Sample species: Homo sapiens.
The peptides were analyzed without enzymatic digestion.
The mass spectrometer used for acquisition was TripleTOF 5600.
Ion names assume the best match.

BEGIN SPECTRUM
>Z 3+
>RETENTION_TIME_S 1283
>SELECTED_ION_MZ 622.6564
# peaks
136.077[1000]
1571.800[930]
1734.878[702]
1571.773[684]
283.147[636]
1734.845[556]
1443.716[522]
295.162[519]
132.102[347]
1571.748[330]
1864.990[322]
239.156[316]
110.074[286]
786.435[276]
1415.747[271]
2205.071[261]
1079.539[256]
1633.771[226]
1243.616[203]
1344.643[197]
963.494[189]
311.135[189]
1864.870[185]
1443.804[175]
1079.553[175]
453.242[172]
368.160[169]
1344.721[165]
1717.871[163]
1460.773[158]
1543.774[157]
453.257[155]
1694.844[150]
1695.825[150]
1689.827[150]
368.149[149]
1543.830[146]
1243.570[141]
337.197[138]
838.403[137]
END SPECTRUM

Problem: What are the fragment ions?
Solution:
y1 +I: 132.10
y2 +Y: 295.16
b2 +FY: 311.14
b3 +G: 368.16
b7: 838.40
b9 +IQ: 1079.55
b12 +HAG: 1344.64
b13 +V: 1443.72
b14 +Q: 1571.80
b15 +Y: 1734.85
a2: 283.15
immonium H: 110.07
immonium Y: 136.08

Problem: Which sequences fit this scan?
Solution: FYGIKNDIQHAGVQYI
Conf.: 0.99
Alternatives: nothing close

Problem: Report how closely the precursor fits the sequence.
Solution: That is an error of +0.1 ppm, since the calculated m/z is 622.6563.

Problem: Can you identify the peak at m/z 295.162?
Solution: The ion observed at m/z 295.162 is y2. It represents the last 2 residues (YI), charge 1+.